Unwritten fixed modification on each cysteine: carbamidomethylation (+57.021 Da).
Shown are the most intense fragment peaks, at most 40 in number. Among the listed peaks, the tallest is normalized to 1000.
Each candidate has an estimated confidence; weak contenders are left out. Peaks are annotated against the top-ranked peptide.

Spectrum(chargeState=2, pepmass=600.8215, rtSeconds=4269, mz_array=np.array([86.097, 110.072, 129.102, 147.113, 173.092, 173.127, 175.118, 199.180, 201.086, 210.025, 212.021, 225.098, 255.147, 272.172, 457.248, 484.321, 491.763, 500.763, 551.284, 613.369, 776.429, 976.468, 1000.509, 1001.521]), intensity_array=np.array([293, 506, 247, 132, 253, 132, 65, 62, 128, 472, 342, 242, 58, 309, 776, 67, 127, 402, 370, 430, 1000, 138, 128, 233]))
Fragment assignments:
y1: 175.12
y2: 272.17
y4: 484.32
y5: 613.37
y6: 776.43
y7^2+: 457.25
y8: 1000.51
y8^2+: 500.76
y9^2+: 551.28
y2-NH3: 255.15
y8-H2O^2+: 491.76
a2: 173.13
internal-SH: 225.10
immonium L/I: 86.10
immonium H: 110.07
Proposed sequence: VTSHYEVIPR
Posterior probability: 99%
Runners-up: -
Calculated monoisotopic mass: 1199.6299 Da
Error: -1.2 ppm
Matched intensity: 71%
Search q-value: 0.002
Protein match: tRNA threonylcarbamoyladenosine biosynthesis protein TsaB (tsaB, Q88MR3)
Species: Pseudomonas putida
Measured neutral mass: 1199.628 Da
Residues whose order the peaks leave open: V7-I8

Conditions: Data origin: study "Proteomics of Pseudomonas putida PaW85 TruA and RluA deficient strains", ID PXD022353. The sample under study is from Pseudomonas putida KT2440. Sample conditions: strain: PaW85 (KT2440 isogenic); material: whole cells; genotype: truA deletion; medium: M9 glucose + casamino acids; time: mid-log phase. Cleavage enzyme: trypsin. Mass spectrometer: LTQ Orbitrap XL.